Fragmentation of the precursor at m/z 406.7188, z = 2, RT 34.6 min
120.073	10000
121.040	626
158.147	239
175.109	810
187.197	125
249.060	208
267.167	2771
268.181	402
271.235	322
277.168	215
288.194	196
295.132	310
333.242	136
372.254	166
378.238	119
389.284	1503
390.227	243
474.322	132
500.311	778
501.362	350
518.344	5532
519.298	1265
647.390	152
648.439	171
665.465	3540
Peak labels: none
Best hit: FFETLR
Probability correct: 60%
Precursor neutral mass: 811.423 Da

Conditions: Sample conditions: run type: standard. These are HCD spectra. Material: synthetic peptides.